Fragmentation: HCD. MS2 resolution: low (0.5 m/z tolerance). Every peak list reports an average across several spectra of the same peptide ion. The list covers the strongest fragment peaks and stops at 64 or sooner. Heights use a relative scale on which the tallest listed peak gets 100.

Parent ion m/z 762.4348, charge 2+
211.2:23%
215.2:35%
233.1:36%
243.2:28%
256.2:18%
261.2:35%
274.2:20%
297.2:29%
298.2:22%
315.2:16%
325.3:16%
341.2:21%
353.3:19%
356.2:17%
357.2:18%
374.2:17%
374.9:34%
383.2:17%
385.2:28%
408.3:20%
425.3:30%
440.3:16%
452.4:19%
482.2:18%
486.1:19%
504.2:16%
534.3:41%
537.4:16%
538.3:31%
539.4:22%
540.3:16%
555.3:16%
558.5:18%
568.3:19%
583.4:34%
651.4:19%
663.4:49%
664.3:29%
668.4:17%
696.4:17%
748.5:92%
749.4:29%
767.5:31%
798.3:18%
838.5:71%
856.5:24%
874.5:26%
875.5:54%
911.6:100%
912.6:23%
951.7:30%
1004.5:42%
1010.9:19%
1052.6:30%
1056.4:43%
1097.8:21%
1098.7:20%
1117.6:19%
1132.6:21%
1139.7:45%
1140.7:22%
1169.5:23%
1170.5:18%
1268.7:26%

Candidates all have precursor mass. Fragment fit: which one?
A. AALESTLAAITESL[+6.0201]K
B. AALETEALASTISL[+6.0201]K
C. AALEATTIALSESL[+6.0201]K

AALESTLAAITESL[+6.0201]K, labeled A.

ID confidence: 99%
What each peak is: 353.3 -> y3+ +SL[+6.0201]K | 482.2 -> y4+ +E | 583.4 -> y5+ +T | 696.4 -> y6+ +I | 767.5 -> y7+ +A | 838.5 -> y8+ +A | 951.7 -> y9+ +L | 1052.6 -> y10+ +T | 1139.7 -> y11+ +S | 1268.7 -> y12+ +E | 256.2 -> b3+ +AAL | 385.2 -> b4+ +E | 555.3 -> b6-H2O+ | 668.4 -> b7-H2O+ | 357.2 -> a4+ | 1140.7 -> y11+ isotope